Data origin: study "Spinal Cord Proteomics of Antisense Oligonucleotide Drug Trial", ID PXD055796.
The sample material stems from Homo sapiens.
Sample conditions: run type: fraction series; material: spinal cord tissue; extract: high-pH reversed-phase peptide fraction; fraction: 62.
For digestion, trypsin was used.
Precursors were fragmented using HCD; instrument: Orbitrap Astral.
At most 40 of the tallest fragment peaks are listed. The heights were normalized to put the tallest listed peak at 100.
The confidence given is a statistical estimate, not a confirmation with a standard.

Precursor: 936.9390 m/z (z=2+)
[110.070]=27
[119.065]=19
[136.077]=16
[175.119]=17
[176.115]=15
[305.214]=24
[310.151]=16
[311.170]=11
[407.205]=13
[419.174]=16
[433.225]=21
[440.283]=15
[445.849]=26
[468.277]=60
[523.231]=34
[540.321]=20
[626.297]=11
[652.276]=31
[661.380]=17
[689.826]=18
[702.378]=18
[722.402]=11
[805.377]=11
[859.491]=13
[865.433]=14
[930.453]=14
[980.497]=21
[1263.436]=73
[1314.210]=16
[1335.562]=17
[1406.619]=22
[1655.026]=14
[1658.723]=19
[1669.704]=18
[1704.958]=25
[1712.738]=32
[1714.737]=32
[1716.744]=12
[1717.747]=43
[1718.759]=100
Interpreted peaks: 175.12 = y1, 523.23 = y4, 652.28 = y5, 468.28 = b1, 702.38 = b3, 865.43 = b4, 419.17 = y3-NH3, 440.28 = a1, 136.08 = Y immonium, 305.21 = intact tag
Shortlist:
1) (tmtpro)-YAYYNLEESC(cam)TR (confidence 0.99)
Formula: C76[13C]7H122N18[15N]2O27S | Monoisotopic mass: 1871.8685 Da | Intensity explained: 26% | Bond coverage: 6 of 11 | Taxon: Homo sapiens | Cleavage: one end was not made by the enzyme